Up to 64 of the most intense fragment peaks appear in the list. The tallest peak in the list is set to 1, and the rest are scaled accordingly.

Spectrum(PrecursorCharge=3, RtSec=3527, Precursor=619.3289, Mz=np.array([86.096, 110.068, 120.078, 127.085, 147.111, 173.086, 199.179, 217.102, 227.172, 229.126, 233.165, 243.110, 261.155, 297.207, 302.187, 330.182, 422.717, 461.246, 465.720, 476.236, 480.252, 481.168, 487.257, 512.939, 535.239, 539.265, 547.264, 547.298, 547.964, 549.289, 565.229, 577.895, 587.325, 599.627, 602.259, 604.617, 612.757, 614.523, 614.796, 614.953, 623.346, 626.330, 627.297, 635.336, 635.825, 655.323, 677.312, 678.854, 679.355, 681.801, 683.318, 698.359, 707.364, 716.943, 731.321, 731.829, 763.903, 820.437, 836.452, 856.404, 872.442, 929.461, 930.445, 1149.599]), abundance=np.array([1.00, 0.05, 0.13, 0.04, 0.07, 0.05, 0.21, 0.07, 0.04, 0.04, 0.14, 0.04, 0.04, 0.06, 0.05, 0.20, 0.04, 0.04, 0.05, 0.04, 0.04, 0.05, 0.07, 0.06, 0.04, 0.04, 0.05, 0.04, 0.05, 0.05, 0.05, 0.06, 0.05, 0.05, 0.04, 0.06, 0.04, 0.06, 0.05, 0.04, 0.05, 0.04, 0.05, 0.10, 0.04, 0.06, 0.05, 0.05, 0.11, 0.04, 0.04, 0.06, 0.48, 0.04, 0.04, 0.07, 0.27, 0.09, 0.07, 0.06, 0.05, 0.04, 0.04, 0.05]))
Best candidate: LCIIGSGPAAHTAAIYAAR
Chance of being right: 90%
PTMs: none
Elemental formula: C82H134N24O23S
Calculated monoisotopic mass: 1854.9774 Da
Precursor error: -6.8 ppm
Cleavages seen: 8 of 18
Observed mass: 1854.965 Da
Residues the ladder does not order: L1-C2, G7-A10, T12-I15, Y16-R19
Fragment assignments:
480.252 y4
836.452 y8
487.257 y9^2+
635.336 y13^2+
678.854 y14^2+
707.364 y15^2+
763.903 y16^2+
820.437 y17^2+
547.298 y17^3+
217.102 b2
330.182 b3
587.325 b6
229.126 y2-NH3
549.289 y11-H2O^2+
698.359 y15-H2O^2+
626.330 b7-H2O
302.187 a3
199.179 internal II-CO
227.172 internal II
86.096 imm L/I
110.068 imm H

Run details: The biological source of the sample is Morus alba. Digestion was done with trypsin. Run on 6550 iFunnel Q-TOF LC/MS, fragmented with CID.